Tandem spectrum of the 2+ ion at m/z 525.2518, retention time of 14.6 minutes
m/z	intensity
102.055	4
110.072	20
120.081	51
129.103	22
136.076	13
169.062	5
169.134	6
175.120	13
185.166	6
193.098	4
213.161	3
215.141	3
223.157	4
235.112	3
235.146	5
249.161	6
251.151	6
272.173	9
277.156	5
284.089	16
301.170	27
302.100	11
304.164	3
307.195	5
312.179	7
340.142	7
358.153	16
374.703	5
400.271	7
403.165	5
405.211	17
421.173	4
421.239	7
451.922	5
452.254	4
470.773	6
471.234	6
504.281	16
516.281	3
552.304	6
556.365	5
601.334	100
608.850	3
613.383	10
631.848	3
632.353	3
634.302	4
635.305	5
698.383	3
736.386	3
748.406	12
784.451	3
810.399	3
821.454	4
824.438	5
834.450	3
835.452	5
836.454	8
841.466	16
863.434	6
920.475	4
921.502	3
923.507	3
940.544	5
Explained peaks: 175.120: y1 +R, 304.164: y2 +E, 405.211: y3 +T, 504.281: y4 +V, 601.334: y5 +P, 301.170: y5²⁺, 748.406: y6 +F, 374.703: y6²⁺, 863.434: y7 +D, 302.100: b3 +EGD, 169.062: b2-H2O, 284.089: b3-H2O, 102.055: a1, 120.081: imm(F)
Peptide call: EGDFPVTER
Confidence: 99%
Mods: none; Share of listed intensity explained: 49%; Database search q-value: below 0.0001; Protein's organism: Acididesulfobacillus acetoxydans; Order not fixed by the main ion series: E1-G2
Apparently also in the isolation window: GYHLYVGGNGGVKPR (3+), giving 272.173: y2, 358.153: b3, 400.271: y3, 471.234: b4, 613.383: y6, 634.302: b5, 784.451: y8, 841.466: y9, 940.544: y10

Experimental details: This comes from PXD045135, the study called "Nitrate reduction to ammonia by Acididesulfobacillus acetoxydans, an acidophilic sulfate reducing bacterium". Material from Acididesulfobacillus acetoxydans was analysed. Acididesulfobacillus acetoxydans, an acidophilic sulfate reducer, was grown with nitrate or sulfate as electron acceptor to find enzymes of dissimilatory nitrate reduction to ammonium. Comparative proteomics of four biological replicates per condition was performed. Experimental condition: strain: DSM 29876; material: cells; medium: anoxic basal medium with glycerol and yeast extract; time: mid-exponential phase; treatment: nitrate as electron acceptor (20 mM nitrate). Digestion protease: trypsin. MS instrument: Orbitrap Exploris 480 | fragmentation: HCD.